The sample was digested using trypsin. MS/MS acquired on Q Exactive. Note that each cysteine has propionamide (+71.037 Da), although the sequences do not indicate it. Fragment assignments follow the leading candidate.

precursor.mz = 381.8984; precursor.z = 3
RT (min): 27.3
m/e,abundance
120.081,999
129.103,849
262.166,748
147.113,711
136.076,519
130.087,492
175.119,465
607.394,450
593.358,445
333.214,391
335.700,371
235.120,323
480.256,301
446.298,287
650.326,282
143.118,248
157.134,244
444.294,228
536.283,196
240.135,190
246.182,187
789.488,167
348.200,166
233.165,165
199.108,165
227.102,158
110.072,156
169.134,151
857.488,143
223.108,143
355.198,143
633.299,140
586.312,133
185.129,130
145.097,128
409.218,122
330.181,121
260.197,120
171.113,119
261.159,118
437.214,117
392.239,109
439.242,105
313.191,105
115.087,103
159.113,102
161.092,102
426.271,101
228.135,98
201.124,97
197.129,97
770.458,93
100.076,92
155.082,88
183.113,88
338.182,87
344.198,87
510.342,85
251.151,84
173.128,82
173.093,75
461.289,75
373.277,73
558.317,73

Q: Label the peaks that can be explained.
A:
147.11: y1 +K
246.18: y2 +V
333.21: y3 +S
446.30: y4 +L
789.49: y7 +PVF
227.10: b2 +PE
355.20: b3 +K
129.10: y1-H2O
130.09: y1-NH3
199.11: a2
344.20: int PVF
120.08: immonium F

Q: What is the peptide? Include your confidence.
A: PEKPVFLSVK
How sure: high